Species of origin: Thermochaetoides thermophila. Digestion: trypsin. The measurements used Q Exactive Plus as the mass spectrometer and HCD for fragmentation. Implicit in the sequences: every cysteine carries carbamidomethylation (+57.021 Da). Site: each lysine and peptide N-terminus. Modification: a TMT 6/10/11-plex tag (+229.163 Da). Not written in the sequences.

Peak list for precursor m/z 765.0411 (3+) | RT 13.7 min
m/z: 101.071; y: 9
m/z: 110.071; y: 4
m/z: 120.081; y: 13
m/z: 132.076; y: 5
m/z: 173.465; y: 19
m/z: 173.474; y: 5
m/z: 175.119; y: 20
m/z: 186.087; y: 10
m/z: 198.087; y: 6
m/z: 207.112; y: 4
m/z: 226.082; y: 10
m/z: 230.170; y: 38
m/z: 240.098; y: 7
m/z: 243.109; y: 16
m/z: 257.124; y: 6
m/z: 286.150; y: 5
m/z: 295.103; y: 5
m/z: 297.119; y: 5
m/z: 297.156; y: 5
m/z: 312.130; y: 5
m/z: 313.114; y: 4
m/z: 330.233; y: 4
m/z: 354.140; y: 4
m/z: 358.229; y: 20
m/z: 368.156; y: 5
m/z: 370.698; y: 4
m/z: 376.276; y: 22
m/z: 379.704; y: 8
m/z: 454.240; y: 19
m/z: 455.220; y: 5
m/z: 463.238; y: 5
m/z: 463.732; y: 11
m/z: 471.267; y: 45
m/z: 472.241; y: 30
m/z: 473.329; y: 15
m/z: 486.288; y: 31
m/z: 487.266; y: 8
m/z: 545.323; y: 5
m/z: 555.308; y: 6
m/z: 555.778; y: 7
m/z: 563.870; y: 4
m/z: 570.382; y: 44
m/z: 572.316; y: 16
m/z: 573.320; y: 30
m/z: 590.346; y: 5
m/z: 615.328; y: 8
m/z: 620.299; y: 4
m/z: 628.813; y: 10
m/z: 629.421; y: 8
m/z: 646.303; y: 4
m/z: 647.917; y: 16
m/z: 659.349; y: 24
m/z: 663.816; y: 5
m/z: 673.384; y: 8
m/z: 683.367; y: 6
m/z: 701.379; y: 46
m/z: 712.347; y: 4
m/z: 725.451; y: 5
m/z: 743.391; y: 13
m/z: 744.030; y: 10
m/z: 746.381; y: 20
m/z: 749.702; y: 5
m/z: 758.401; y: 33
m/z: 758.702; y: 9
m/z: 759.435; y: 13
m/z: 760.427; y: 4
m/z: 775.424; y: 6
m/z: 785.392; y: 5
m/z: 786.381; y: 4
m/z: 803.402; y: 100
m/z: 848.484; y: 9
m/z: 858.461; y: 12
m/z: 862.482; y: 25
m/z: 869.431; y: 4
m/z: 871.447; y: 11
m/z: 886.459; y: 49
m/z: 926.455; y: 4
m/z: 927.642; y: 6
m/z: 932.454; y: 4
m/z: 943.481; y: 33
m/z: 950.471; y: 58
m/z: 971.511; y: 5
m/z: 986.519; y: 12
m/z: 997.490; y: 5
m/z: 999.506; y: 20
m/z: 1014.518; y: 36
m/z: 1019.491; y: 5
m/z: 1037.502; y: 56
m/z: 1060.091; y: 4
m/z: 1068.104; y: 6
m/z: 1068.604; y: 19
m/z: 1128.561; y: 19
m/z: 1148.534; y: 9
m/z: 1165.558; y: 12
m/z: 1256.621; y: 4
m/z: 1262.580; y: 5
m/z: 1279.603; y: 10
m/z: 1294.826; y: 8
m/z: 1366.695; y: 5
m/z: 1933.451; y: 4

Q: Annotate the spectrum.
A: 175.119 -> y1 +R | 471.267 -> y4 +PAQ | 572.316 -> y5 +T | 659.349 -> y6 +S | 746.381 -> y7 +S | 803.402 -> y8 +G | 950.471 -> y9 +F | 1037.502 -> y10 +S | 1165.558 -> y11 +Q | 1279.603 -> y12 +N | 358.229 -> b1 +Q | 486.288 -> b2 +Q | 573.320 -> b3 +S | 701.379 -> b4 +Q | 758.401 -> b5 +G | 886.459 -> b6 +Q | 943.481 -> b7 +G | 1014.518 -> b8 +A | 1128.561 -> b9 +N | 1256.621 -> b10 +Q | 286.150 -> y2-NH3 | 454.240 -> y4-NH3 | 785.392 -> y8-H2O | 786.381 -> y8-NH3 | 932.454 -> y9-H2O | 1019.491 -> y10-H2O | 1148.534 -> y11-NH3 | 1262.580 -> y12-NH3 | 555.308 -> b3-H2O | 683.367 -> b4-H2O | 869.431 -> b6-NH3 | 926.455 -> b7-NH3 | 997.490 -> b8-NH3 | 330.233 -> a1 | 545.323 -> a3 | 673.384 -> a4 | 858.461 -> a6 | 986.519 -> a8 | 186.087 -> internal-QG | 243.109 -> internal-NQ | 257.124 -> internal-QGA | 297.156 -> internal-PAQ | 101.071 -> imm Q | 120.081 -> imm F | 230.170 -> cleaved tag

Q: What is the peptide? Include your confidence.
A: QQSQGQGANQSFGSSTPAQR
Match confidence: confident, 99%
Lower-ranked matches: none

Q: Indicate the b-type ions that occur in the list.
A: b1, b2, b3, b4, b5, b6, b7, b8, b9 and b10.

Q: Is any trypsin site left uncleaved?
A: Zero.

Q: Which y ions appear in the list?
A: y1, y4, y5, y6, y7, y8, y9, y10, y11 and y12.

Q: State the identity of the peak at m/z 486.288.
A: m/z 486.288 = b2; the first 2 residues (QQ), charge 1+.